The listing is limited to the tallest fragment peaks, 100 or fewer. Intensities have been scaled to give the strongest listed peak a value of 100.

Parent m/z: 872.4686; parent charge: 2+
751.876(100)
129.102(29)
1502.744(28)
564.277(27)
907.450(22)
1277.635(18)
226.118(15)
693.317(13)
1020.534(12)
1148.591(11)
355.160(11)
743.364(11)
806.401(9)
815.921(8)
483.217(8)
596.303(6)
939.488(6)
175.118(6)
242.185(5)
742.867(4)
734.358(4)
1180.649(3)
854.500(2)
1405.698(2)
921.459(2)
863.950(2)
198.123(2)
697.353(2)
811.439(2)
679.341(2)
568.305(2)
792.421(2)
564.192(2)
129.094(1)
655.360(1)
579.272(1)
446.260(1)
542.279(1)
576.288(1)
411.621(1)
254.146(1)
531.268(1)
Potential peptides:
#1 LKPQEQLTLEPYER (prob. 99%)
PTMs: none
Bonds covered: 11 of 13
Precursor neutral mass: 1742.923 Da
Stretches of unproven order: P11-E13
Explained peaks: 175.12 y1; 198.12 int PQ-CO; 226.12 int PQ; 242.19 b2; 355.16 int PQE; 483.22 int PQEQ; 564.28 y4; 596.30 int PQEQL; 693.32 y5; 697.35 int PQEQLT; 742.87 y12-H2O 2+; 743.36 y12-NH3 2+; 751.88 y12 2+; 806.40 y6; 815.92 y13 2+; 863.95 precursor-NH3 2+; 907.45 y7; 1020.53 y8; 1148.59 y9; 1180.65 b10; 1277.64 y10; 1405.70 y11; 1502.74 y12

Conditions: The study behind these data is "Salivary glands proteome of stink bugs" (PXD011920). The sample: material: salivary glands (mature females); extract: soluble protein, trypsin digest. The protein sample was treated with trypsin for digestion. The instrument was Q Exactive Plus.